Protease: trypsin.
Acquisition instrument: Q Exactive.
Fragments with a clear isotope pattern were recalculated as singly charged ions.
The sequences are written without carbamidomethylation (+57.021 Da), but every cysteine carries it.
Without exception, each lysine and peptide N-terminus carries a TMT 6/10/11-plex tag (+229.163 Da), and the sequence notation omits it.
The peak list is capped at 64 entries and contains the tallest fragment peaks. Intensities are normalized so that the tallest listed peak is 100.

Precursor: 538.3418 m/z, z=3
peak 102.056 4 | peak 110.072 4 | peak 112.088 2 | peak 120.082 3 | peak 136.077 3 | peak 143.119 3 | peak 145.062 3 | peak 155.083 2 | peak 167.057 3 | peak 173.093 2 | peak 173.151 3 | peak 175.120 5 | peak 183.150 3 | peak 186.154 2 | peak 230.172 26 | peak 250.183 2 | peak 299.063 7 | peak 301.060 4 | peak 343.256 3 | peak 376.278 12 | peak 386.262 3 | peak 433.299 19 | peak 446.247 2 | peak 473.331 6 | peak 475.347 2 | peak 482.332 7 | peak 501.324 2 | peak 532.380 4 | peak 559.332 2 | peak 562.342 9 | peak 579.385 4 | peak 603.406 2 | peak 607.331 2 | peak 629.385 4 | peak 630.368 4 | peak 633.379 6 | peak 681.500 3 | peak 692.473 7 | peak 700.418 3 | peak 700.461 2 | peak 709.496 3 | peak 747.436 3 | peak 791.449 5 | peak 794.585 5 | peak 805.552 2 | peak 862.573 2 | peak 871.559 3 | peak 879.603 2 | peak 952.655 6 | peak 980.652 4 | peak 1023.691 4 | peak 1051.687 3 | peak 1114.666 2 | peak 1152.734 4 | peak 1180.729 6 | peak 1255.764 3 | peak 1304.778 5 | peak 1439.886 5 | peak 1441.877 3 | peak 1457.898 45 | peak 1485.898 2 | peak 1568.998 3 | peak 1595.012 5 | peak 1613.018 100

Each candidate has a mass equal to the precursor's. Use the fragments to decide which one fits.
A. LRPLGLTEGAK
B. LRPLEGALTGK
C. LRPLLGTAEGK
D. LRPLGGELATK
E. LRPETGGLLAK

The answer is LRPLLGTAEGK, option C.

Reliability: 0.99
Fragment assignments: 102.056 -> imm. E, 112.088 -> imm. R-17, 230.172 -> cleaved tag, 250.183 -> b(2)(2+), 343.256 -> b(1), 376.278 -> y(1), 433.299 -> y(2), 482.332 -> b(2)-17, 562.342 -> y(3), 579.385 -> b(3)-17, 633.379 -> y(4), 681.500 -> a(4), 692.473 -> b(4)-17, 709.496 -> b(4), 791.449 -> y(6), 805.552 -> b(5)-17, 862.573 -> b(6)-17, 879.603 -> b(6), 952.655 -> a(7), 980.652 -> b(7), 1023.691 -> a(8), 1051.687 -> b(8), 1114.666 -> y(9), 1152.734 -> a(9), 1180.729 -> b(9), 1613.018 -> parent